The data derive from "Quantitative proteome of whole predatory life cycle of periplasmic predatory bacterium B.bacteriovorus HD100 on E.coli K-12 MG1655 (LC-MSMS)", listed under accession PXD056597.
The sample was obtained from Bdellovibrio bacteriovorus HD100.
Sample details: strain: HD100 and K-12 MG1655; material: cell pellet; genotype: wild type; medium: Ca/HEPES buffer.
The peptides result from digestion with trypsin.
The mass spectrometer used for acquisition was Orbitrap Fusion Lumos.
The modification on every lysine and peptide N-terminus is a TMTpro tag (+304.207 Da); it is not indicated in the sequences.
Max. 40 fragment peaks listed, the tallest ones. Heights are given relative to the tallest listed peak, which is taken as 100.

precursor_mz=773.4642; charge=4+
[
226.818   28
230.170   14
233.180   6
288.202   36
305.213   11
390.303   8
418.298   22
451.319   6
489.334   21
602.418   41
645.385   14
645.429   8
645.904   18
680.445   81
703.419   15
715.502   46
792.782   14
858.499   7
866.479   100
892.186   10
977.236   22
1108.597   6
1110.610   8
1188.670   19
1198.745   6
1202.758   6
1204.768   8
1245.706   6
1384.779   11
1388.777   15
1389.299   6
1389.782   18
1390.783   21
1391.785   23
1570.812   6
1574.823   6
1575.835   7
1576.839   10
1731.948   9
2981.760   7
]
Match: IALIPKDPNDDKNTILEIR (confidence 0.99)
Formula: C120[13C]21H239N29[15N]6O40 | Monoisotopic mass: 3089.8270 Da | Precursor error: +0.2 ppm | Bonds covered: 9 of 18 | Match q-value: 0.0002 | Species: Bdellovibrio bacteriovorus | Precursor neutral mass: 3089.828 Da
Explained peaks: y2+ (288.202), tag ion (305.213), a1+ (390.303), b1+ (418.298), b2+ (489.334), b3+ (602.418), internal PKD (645.385), y8++ (645.904), b7++ (680.445), y9++ (703.419), b4+ (715.502), y15+++ (792.782), y7+ (858.499), y12++ (866.479), y15++ (1188.670), y12+ (1731.948)